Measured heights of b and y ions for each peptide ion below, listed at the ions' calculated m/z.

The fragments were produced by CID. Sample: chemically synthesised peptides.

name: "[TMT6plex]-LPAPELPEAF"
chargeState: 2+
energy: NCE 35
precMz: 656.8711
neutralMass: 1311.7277
mz: [850.524, 463.219, 511.344, 802.398, 737.440, 576.303, 970.488, 343.254, 1076.619, 1147.656, 237.123]
y: [999, 593, 104, 83, 62, 52, 52, 42, 42, 21, 10]
ion: ["b6", "y4", "b3", "y7", "b5", "y5", "y9", "b1", "b8", "b9", "y2"]

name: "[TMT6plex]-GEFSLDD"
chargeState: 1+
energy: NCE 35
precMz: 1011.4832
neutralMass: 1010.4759
mz: [878.446, 650.335, 763.419, 563.303, 416.234]
y: [999, 240, 180, 120, 110]
ion: ["b6", "b4", "b5", "b3", "b2"]

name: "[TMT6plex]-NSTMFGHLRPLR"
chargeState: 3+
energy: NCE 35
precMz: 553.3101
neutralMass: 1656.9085
mz: [742.406, 637.337, 502.745, 532.293, 867.423, 541.357, 657.859, 663.333, 385.256, 175.119, 685.864, 288.203, 654.441, 810.402, 396.254, 614.343, 498.299, 559.287, 344.213, 424.764, 431.245, 563.819, 327.724, 1004.482, 1117.566, 271.182, 791.500, 848.521]
y: [999, 657, 428, 357, 357, 342, 342, 342, 243, 171, 157, 143, 143, 143, 114, 114, 100, 86, 71, 57, 57, 57, 43, 43, 29, 14, 14, 14]
ion: ["b11(2+)", "b9(2+)", "b7(2+)", "b3", "b6", "y4", "y11(2+)", "b4", "y3", "y1", "b10(2+)", "y2", "y5", "b5", "y6(2+)", "y10(2+)", "y8(2+)", "b8(2+)", "b1", "y7(2+)", "b2", "y9(2+)", "y5(2+)", "b7", "b8", "y4(2+)", "y6", "y7"]

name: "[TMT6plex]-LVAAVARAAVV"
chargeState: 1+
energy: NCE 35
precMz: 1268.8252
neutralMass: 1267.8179
mz: [683.465, 584.397, 1151.746, 754.502, 513.360, 910.604, 1052.678, 442.323, 827.510, 981.641, 515.330, 756.473, 586.367, 926.578, 685.436]
y: [999, 890, 836, 576, 532, 521, 326, 293, 152, 119, 54, 54, 43, 43, 33]
ion: ["b5", "b4", "b10", "b6", "b3", "b7", "b9", "b2", "y9", "b8", "y5", "y8", "y6", "y10", "y7"]

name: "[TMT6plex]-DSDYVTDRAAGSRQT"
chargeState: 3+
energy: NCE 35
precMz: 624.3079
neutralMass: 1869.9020
mz: [662.834, 591.285, 547.256, 423.731, 548.279, 710.319, 1025.463, 690.353, 481.244, 809.388, 763.863, 910.436, 345.197, 812.400, 531.768, 734.349, 404.225, 432.229, 581.302, 720.347, 248.124, 662.323, 846.454, 876.429, 491.257]
y: [999, 699, 629, 430, 300, 230, 220, 200, 190, 190, 140, 90, 60, 60, 50, 50, 30, 30, 30, 30, 20, 20, 20, 20, 10]
ion: ["y12(2+)", "b8(2+)", "b3", "y8(2+)", "y5", "b4", "b7", "y7", "y9(2+)", "b5", "y14(2+)", "b6", "b1", "b13(2+)", "y10(2+)", "b12(2+)", "y3", "b2", "y11(2+)", "y13(2+)", "y2", "b10(2+)", "y8", "b14(2+)", "y4"]

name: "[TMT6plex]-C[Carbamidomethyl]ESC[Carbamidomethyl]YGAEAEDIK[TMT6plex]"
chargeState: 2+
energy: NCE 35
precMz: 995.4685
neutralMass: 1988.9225
mz: [1501.577, 489.360, 1186.471, 804.466, 1061.568, 986.391, 376.276, 929.369, 1614.661, 1386.550, 1471.694, 766.306, 519.243, 604.387, 1057.428, 1224.631, 933.509, 1257.508, 390.201, 733.429, 1384.662, 606.275, 1600.736, 1004.546]
y: [999, 789, 330, 280, 250, 220, 210, 210, 200, 180, 180, 160, 150, 150, 150, 140, 120, 110, 80, 80, 80, 70, 60, 40]
ion: ["b11", "y2", "b8", "y5", "y8", "b6", "y1", "b5", "b12", "b10", "y11", "b4", "b2", "y3", "b7", "y9", "y6", "b9", "b1", "y4", "y10", "b3", "y12", "y7"]